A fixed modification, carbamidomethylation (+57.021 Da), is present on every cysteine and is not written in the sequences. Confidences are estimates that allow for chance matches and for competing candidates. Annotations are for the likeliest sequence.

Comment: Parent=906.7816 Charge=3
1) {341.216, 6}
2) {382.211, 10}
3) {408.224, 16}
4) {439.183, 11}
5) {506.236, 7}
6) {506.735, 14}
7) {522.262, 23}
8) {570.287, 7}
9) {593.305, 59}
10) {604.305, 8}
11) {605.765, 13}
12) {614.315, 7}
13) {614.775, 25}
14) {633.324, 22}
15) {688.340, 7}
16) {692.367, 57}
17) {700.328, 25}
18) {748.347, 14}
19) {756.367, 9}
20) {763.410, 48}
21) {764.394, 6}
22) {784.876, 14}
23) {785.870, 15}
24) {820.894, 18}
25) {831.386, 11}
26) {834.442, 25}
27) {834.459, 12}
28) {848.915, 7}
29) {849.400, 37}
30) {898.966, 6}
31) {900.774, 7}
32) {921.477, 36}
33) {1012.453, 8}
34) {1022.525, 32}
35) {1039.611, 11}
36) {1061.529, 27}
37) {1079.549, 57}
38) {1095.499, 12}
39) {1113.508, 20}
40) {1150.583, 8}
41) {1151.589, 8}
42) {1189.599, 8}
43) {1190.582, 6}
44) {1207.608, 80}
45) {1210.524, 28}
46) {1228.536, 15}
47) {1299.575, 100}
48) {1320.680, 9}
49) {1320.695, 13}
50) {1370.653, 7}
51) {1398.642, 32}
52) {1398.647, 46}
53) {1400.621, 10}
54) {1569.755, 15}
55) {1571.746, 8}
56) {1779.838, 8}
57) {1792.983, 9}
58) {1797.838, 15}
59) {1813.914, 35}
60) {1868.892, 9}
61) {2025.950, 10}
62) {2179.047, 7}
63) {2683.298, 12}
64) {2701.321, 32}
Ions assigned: int. AVLG 341.22, y8²⁺ 382.21, y4 408.22, y5 522.26, y6 593.31, y14²⁺ 604.31, b6 633.32, y7 692.37, b7 748.35, y8 763.41, b8-H2O 831.39, y9 834.44, b8 849.40, precursor-H2O³⁺ 900.77, y10 921.48, b9 1012.45, y11 1022.53, y12-H2O 1061.53, y12 1079.55, b10-H2O 1095.50, b10 1113.51, y13 1150.58, y13 M+1 1151.59, y14-H2O 1189.60, y14-NH3 1190.58, y14 1207.61, b11-H2O 1210.52, b11 1228.54, b12 1299.58, y15 1320.70, a13 1370.65, b13 1398.64, b18-H2O 1779.84, b18 1797.84, b23-H2O 2179.05
Best candidate: LPTTGYDTYTDAVLGAGTSAAVANGFGK (secure, 98%)
Modifications: none
Molecular formula: C120H184N30O42
Monoisotopic mass: 2717.3184 Da
Bond coverage: 19 of 27
Taxon: Caulobacter vibrioides

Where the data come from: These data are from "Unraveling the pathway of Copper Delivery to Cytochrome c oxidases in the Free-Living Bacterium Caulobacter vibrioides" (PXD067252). Sample source (organism): Caulobacter vibrioides NA1000. Recorded for this sample: strain: NA1000; material: whole cells. Digestion protease: trypsin. Spectra were acquired on timsTOF Pro.